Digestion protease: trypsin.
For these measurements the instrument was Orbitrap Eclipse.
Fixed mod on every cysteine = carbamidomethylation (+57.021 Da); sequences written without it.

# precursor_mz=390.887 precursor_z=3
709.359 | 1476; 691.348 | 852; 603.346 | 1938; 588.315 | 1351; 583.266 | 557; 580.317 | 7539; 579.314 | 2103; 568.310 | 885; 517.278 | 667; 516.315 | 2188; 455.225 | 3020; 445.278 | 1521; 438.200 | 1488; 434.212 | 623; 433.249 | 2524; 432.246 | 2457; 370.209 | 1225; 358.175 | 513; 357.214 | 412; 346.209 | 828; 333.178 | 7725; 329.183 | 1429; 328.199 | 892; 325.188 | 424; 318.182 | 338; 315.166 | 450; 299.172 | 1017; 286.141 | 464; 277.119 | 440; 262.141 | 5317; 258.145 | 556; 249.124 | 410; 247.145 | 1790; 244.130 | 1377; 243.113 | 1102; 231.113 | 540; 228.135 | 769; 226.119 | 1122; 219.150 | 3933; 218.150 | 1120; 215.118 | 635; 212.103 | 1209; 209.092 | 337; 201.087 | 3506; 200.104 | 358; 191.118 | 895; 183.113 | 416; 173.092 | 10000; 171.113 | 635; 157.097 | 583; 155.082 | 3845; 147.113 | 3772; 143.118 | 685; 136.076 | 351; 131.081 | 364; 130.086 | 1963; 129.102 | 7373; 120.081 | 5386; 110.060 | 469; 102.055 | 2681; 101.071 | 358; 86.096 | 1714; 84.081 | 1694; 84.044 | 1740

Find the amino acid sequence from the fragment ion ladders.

Converting the precursor at m/z 390.887 (3+) to neutral mass gives 1169.639 Da.

Series: y; read from: C-terminus; start: water plus a proton (19.018):
y1 147.113: +128.095 = K
y2 218.150: +71.037 = A
y3 346.209: +128.059 = Q
y4 445.278: +99.069 = V
y5 516.315: +71.037 = A
y6 603.346: +87.031 = S
From the last y ion up to MH+: 567.30 = an unread stretch

b ions in order from the N-terminus, measured from a proton (1.007):
b2 244.130: +243.123 = a gap that may be D + K, or R + S (this step gives no order)
b4 455.225: +211.095 = a gap that may be N + P (this step gives no order)
b5 568.310: +113.085 = L/I

These singly charged ions give only part of the sequence: [243.123][211.095]LSAVQAK. Any L could be I.

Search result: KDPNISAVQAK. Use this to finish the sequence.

KD accounts for the 243.123 gap (calc. 243.122).
PN accounts for the 211.095 gap (calc. 211.096).
Whole peptide: calculated 1169.640 Da, measured 1169.639.

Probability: 99%
Peak annotations:
147.113 y1
218.150 y2
346.209 y3
445.278 y4
516.315 y5
603.346 y6
244.130 b2
455.225 b4
568.310 b5
129.102 y1-18
130.086 y1-17
328.199 y3-18
329.183 y3-17
226.119 b2-18
438.200 b4-17
709.359 b7-17
258.145 internal SAV
299.172 internal AVQ
315.166 internal NIS
325.188 internal PNI
370.209 internal AVQA
84.044 imm Q-17
84.081 imm K-17
86.096 imm L/I
101.071 imm Q